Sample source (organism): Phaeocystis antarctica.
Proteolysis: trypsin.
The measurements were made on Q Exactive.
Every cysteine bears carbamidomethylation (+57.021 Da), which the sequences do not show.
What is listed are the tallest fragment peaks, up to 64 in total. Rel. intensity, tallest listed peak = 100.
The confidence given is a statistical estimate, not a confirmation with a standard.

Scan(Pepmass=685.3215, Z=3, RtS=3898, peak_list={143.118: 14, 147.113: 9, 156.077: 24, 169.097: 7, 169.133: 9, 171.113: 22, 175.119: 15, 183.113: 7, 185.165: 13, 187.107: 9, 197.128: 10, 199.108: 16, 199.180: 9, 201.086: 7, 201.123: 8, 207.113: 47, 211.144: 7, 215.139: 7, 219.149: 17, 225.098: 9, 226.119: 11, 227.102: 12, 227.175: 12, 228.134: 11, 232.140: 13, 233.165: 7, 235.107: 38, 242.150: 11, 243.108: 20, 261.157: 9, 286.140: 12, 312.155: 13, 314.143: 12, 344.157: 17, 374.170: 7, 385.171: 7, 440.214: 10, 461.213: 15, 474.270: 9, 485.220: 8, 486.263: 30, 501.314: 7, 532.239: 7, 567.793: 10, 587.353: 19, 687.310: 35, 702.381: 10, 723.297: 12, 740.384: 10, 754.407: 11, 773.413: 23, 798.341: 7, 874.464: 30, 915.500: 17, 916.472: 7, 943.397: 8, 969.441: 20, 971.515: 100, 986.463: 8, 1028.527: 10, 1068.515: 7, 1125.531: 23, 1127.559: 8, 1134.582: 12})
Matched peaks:
* 156.077 = y1 +H
* 243.108 = y2 +S
* 314.143 = y3 +A
* 461.213 = y4 +F
* 687.310 = y6 +PE
* 344.157 = y6²⁺
* 986.463 = y9 +GLE
* 740.384 = b6
* 969.441 = b8 +ND
* 485.220 = b8²⁺
* 1068.515 = b9 +V
* 1125.531 = b10 +G
* 225.098 = y2-H2O
* 798.341 = y7-H2O
* 219.149 = a2
* 374.170 = int PEF
* 532.239 = int PEFAS
Best hit: FVENHLNDVGLEPEFASH [0.90]
Elemental formula: C92H132N24O30
Protein match: ABC transporter domain-containing protein (PANT1444_LOCUS2853, A0A7S0E382)
Residues: 887-904
Protein's organism: Phaeocystis antarctica
Order not fixed by the main ion series: F1-L6, N7-D8, L11-E12, P13-E14